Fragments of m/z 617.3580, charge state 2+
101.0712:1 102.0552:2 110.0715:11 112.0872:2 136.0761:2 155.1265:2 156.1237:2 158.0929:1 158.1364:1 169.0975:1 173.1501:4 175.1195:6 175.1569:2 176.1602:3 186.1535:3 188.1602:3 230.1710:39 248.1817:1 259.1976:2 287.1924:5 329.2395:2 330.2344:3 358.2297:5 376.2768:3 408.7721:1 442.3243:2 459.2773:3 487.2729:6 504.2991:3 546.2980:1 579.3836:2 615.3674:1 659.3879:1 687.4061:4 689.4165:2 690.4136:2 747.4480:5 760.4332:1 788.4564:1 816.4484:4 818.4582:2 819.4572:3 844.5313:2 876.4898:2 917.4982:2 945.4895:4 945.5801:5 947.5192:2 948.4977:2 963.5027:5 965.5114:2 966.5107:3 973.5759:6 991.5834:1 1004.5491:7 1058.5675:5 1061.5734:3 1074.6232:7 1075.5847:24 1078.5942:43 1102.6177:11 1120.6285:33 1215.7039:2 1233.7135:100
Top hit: [TMT6plex]-GAEK[TMT6plex]EEL
Assignment confidence: fairly confident, 90%
Molecular formula: C48[13C]8H94N10[15N]2O18 | Calculated mass: 1232.7018 Da | Precursor mass error: -0.3 ppm | From protein: Endoplasmic reticulum resident protein 29 (ERP29, P30040) | Organism: Homo sapiens | Order taken from the database: none
What each peak is:
* 747.4480 = y4
* 876.4898 = y5
* 947.5192 = y6
* 287.1924 = b1
* 358.2297 = b2
* 487.2729 = b3
* 844.5313 = b4
* 973.5759 = b5
* 1102.6177 = b6
* 259.1976 = a1
* 330.2344 = a2
* 459.2773 = a3
* 945.5801 = a5
* 1074.6232 = a6
* 1233.7135 = precursor
* 102.0552 = Imm-E
* 230.1710 = whole tag

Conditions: Taxonomy: Homo sapiens. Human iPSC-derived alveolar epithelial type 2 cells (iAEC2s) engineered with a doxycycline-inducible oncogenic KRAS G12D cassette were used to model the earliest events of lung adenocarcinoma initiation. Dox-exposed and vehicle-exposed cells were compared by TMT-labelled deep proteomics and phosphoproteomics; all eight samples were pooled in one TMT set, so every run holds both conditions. The sample: strain: iPSC line with NKX2-1 GFP and SFTPC tdTomato reporters; material: iPSC-derived alveolar epithelial type 2 cells; genotype: doxycycline-inducible KRAS G12D in AAVS1; extract: whole proteome; tmt mix: doxycycline vs vehicle. Enzymatic digestion was performed using trypsin. Instrument = Q Exactive HF-X. Processing: isotope clusters collapsed and converted to charge 1; other peaks left as measured.